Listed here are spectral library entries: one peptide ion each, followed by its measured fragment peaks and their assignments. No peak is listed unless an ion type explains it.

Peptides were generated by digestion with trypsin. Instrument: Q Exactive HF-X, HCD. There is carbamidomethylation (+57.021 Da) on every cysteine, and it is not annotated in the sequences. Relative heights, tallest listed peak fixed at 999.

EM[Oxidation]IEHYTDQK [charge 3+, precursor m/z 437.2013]
101.073 120 immonium Q
102.057 191 a1
110.073 480 immonium H
129.104 999 y1-18
130.088 221 y1-17
136.078 553 immonium Y
147.115 360 y1
257.164 429 y2-18
258.148 738 y2-17
259.078 478 b2-18
275.175 465 y2
380.198 150 IEH internal
390.204 94 y3
396.194 370 y6^2+
451.709 179 y7-18^2+
460.716 133 y7^2+
491.253 235 y4
654.319 246 y5
791.383 104 y6
Confidence: 99%

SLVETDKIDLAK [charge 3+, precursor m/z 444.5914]
102.057 32 immonium E
129.104 262 y1-18
130.088 165 y1-17
147.115 310 y1
157.136 39 LA-28 internal
173.131 999 a2
183.116 27 b2-18
185.131 47 LA internal
185.167 58 LV-28 internal
200.142 47 y2-18
201.126 408 b2
213.163 34 LV internal
218.153 71 y2
229.122 167 VE internal
331.238 84 y3
452.267 120 y8^2+
507.784 155 y9-18^2+
516.790 131 y9^2+
557.321 48 y10-18^2+
559.355 51 y5
566.324 274 y10^2+
687.452 52 y6
802.474 49 y7
903.526 141 y8
1032.575 41 y9
Confidence: 99%

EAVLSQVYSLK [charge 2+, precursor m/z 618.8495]
101.073 121 immonium Q
102.057 268 a1
129.104 219 y1-18
136.078 767 immonium Y
147.115 199 y1
173.095 301 a2
183.079 187 b2-18
201.090 710 b2
282.149 200 b3-18
300.160 338 b3
347.233 279 y3
510.299 295 y4
609.373 241 y5
737.429 199 y6
824.463 999 y7
937.549 608 y8
1036.620 143 y9
Confidence: 90%

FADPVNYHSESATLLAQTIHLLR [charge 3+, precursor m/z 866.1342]
101.072 135 immonium Q
120.082 871 immonium F
136.078 165 immonium Y
175.121 253 y1
191.120 351 a2
199.183 140 LL-28 internal
200.105 130 AQ internal
219.116 304 b2
227.179 163 LL internal
288.207 129 y2
334.144 395 b3
401.292 210 y3
432.267 118 y7-17^2+
476.296 239 y8^2+
532.835 160 y9^2+
538.353 462 y4
651.436 307 y5
701.316 245 b13-18^2+
710.317 212 b13^2+
752.490 493 y6
755.088 597 y20^3+
793.431 126 y21^3+
880.547 671 y7
895.510 316 y16^2+
951.585 999 y8
977.047 174 y17^2+
1034.062 209 y18^2+
1064.673 452 y9
1132.134 327 y20^2+
1189.647 151 y21^2+
Confidence: 99%